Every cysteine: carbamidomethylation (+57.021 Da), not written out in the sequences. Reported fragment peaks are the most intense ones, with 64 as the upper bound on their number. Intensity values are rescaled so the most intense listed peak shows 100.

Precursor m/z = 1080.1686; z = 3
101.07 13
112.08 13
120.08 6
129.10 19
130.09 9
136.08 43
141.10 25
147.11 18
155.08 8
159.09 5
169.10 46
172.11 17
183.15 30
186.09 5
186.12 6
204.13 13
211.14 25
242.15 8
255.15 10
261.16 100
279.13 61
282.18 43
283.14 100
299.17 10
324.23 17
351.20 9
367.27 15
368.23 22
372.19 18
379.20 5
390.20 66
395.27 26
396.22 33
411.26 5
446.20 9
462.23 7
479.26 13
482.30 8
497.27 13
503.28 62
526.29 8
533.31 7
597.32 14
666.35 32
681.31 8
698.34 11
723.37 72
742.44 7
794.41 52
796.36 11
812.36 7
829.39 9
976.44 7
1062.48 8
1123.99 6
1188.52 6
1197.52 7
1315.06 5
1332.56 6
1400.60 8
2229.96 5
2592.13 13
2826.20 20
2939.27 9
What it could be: {"PILSDSSCKSAYPGQITSNMFCAGYLEGGK": "good"}
Chemical formula: C139H216N36O47S3 | Calculated monoisotopic mass: 3237.4781 Da | Intensity explained: 61% | Bond coverage: 12 of 29 | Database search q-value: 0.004 | Precursor neutral mass: 3237.484 Da | Order taken from the database: P1-I2, S6-C22
Peak assignments: 283.14 -> int(PGQ) | 261.16 -> y3+ | 723.37 -> y7+ | 390.20 -> y4+ | 503.28 -> y5+ | 794.41 -> y8+ | 136.08 -> Imm-Y | 396.22 -> int(PGQI) | 666.35 -> y6+ | 183.15 -> a2+ | 211.14 -> b2+ | 129.10 -> y1-H2O+ | 147.11 -> y1+ | 372.19 -> y4-H2O+ | 324.23 -> b3+ | 204.13 -> y2+ | 101.07 -> Imm-Q | 497.27 -> int(PGQIT) | 130.09 -> y1-NH3+ | 446.20 -> int(YPGQ) | 155.08 -> int(PG) | 242.15 -> int(QI) | 526.29 -> b5+ | 120.08 -> Imm-F | 186.12 -> y2-H2O+ | 411.26 -> b4+ | 186.09 -> int(GQ)

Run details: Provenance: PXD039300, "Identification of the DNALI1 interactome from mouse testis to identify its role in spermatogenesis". The sample material stems from Mus musculus. The sample: material: testis; genotype: wild type; treatment: anti-DNALI1 immunoprecipitation; extract: anti-DNALI1 immunoprecipitate; method: Orbitrap Fusion HCD DDA. Digested with trypsin. Fragments with a clear isotope pattern were recalculated as singly charged ions.